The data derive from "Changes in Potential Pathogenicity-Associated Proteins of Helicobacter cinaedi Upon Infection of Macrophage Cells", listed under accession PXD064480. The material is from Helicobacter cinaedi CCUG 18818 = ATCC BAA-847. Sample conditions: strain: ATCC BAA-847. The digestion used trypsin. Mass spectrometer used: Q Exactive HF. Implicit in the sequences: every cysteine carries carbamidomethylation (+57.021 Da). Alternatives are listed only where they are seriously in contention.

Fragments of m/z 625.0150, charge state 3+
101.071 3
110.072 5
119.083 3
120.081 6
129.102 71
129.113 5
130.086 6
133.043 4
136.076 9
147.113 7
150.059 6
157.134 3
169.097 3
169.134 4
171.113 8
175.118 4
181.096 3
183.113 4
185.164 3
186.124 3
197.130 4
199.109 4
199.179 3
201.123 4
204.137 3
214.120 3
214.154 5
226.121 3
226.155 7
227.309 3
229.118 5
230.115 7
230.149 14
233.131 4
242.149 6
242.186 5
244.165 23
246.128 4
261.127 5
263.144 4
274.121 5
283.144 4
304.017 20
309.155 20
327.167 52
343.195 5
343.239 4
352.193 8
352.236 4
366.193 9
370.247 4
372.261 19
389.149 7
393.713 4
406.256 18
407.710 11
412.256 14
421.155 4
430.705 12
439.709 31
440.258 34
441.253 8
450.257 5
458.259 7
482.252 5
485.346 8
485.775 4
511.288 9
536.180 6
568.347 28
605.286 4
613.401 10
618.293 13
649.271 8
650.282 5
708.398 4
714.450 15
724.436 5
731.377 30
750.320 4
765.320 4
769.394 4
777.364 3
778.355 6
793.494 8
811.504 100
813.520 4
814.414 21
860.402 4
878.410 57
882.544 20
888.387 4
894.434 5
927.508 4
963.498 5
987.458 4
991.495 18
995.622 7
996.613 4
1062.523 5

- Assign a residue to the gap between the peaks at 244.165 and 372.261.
  With a residue mass of 128.095, lysine (K) matches the gap of 128.096.

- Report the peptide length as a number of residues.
  Length: 16 residues.

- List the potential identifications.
  TKLDCLM[Oxidation]IAPTQIKPK - very strong

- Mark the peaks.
  811.504 is y7; 129.102 is y1-H2O; 878.410 is b7; 327.167 is PTQ internal; 440.258 is b4-H2O; 439.709 is b7++; 731.377 is b6; 568.347 is PTQIK internal; 244.165 is y2; 814.414 is b7-CH4SO; 309.155 is PTQ-H2O internal; 882.544 is y8; 372.261 is y3; 991.495 is b8; 406.256 is y7++; 714.450 is y6; 230.149 is b2; 618.293 is b5; 430.705 is b7-H2O++; 613.401 is y5; 366.193 is b6++; 171.113 is PT-CO internal; 793.494 is y7-H2O; 485.346 is y4; 458.259 is b4; 147.113 is y1; 230.115 is TQ internal; 226.155 is y2-H2O; 389.149 is LDC internal; 995.622 is y9; 242.149 is QI internal; 130.086 is y1-NH3; 343.195 is TQI internal; 229.118 is LD internal; 214.154 is QI-CO internal; 1062.523 is b9; 274.121 is CL internal; 261.127 is LM[Oxidation] internal; 963.498 is a8; 242.186 is KL internal; 246.128 is CL-CO internal; 133.043 is imm C(cam); 343.239 is b3; 201.123 is LD-CO internal; 233.131 is LM[Oxidation]-CO internal; 860.402 is b7-H2O; 370.247 is QIK internal; 199.109 is PT internal; 421.155 is CLM[Oxidation] internal; 708.398 is y12++; 101.071 is imm Q; 181.096 is PT-H2O internal; 169.097 is AP internal